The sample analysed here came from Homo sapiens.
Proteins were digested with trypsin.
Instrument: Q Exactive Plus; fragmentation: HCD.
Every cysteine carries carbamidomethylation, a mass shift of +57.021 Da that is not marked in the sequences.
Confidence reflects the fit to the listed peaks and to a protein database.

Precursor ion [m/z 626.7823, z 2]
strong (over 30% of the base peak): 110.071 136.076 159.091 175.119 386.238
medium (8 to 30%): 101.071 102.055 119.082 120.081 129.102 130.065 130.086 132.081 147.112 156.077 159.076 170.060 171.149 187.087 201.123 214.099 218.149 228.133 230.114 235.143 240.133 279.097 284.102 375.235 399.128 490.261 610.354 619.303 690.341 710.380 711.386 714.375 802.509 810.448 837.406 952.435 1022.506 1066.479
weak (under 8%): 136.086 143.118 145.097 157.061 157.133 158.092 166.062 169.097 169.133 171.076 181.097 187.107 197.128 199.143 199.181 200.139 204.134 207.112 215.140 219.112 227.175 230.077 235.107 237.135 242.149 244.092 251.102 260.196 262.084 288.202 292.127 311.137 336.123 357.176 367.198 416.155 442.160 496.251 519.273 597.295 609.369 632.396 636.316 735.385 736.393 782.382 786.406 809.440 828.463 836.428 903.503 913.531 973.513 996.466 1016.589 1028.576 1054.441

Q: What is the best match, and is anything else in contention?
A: WNDFAEDSLR (confident)

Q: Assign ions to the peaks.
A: 102.055 [immonium E], 120.081 [immonium F], 158.092 [y1-17], 159.091 [immonium W], 175.119 [y1], 284.102 [b2-17], 288.202 [y2], 375.235 [y3], 399.128 [b3-17], 416.155 [b3], 490.261 [y4], 619.303 [y5], 690.341 [y6], 837.406 [y7], 952.435 [y8], 1066.479 [y9]

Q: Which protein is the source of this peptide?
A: Dynamin-like GTPase OPA1, mitochondrial (OPA1, O60313), residues 714 to 723.

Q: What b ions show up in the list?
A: b3.

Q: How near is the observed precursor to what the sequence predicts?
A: By calculation the m/z is 626.7833, which means an error of -1.6 ppm.